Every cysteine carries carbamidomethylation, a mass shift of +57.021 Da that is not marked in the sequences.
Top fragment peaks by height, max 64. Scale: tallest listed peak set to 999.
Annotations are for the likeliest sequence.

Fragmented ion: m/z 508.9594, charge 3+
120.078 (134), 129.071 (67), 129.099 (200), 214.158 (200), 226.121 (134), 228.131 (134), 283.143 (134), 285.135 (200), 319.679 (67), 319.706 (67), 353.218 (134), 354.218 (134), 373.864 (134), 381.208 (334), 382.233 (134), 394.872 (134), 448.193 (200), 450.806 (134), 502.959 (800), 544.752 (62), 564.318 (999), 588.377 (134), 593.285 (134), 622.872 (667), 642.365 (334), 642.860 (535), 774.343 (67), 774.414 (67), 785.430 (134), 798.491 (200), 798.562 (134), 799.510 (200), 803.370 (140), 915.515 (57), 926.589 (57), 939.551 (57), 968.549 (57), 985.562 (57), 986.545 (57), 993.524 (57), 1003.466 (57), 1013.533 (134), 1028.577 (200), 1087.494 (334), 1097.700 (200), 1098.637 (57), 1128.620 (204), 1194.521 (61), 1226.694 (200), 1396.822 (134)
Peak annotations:
mz,ion
319.706,y5++
1028.577,y8 +NFE
564.318,y9++ +V
1226.694,y10 +V
642.365,y11++ +G
1396.822,y12 +L
381.208,b4-NH3
214.158,a2
502.959,precursor-H2O+++
Best hit: QLGVVNFEPLRPR
Estimated confidence: 99%
Also possible: -
PTMs: none; Formula: C69H113N21O18; Monoisotopic mass: 1523.8572 Da; Precursor mass error: -0.6 ppm; Intensity explained: 35%; Backbone bonds with an ion: 6 of 12; Observed mass: 1523.856 Da

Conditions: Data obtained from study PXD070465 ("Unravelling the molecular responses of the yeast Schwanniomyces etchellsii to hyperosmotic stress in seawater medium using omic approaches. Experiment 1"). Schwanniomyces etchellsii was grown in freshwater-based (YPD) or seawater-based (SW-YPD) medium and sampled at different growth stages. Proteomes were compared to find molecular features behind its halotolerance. Sample details: organism: Schwanniomyces etchellsii; strain: CECT 11406; material: yeast cells. Proteins were cut into peptides with trypsin. Mass spectrometer used: TripleTOF 6600+.